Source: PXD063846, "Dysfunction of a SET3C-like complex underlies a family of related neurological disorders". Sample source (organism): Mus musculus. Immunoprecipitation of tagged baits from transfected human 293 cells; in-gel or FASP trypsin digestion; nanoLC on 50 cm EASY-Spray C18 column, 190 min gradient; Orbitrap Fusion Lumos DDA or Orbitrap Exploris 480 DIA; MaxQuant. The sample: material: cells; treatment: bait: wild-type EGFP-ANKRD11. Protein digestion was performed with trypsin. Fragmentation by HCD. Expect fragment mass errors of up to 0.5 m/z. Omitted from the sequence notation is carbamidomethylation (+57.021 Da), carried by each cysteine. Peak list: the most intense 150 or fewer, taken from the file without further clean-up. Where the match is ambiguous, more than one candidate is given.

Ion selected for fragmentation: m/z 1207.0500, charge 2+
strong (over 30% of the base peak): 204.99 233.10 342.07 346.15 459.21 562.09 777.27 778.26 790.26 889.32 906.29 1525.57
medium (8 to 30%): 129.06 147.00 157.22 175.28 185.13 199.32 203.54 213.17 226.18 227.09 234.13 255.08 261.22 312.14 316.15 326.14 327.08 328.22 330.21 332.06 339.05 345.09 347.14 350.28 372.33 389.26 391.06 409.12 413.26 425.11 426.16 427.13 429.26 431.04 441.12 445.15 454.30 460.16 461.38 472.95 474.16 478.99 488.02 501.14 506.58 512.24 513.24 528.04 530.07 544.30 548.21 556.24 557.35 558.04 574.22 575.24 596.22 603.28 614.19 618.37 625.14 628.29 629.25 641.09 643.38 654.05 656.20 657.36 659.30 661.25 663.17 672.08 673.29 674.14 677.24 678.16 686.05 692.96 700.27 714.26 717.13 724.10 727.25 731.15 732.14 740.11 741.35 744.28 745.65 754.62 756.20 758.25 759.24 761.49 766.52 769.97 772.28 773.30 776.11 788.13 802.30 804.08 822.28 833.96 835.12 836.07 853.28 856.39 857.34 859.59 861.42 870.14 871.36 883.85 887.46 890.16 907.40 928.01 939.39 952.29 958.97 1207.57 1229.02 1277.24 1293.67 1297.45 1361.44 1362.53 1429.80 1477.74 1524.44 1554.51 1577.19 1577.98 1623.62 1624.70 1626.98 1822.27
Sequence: TMLLDSEVYNMPLESQGDENK, probability 99%
Monoisotopic mass: 2412.0825 Da
Backbone bonds with an ion: 14 of 20
From protein: Ankyrin repeat domain-containing protein 11 (Ankrd11, E9Q4F7)
Precursor neutral mass: 2412.085 Da
Fragment matches:
- 147.00: y1
- 261.22: y2
- 562.09: y5
- 777.27: y7
- 906.29: y8
- 1361.44: y12
- 1524.44: y13
- 1623.62: y14
- 233.10: b2
- 346.15: b3
- 459.21: b4
- 574.22: b5
- 661.25: b6
- 790.26: b7
- 889.32: b8
- 1297.45: b11
- 129.06: y1-H2O
- 441.12: b4-H2O
- 556.24: b5-H2O
- 772.28: b7-H2O
- 871.36: b8-H2O
- 204.99: a2
- 575.24: b5 M+1
- 778.26: y7 M+1
- 890.16: b8 M+1
- 907.40: y8 M+1
- 1624.70: y14 M+1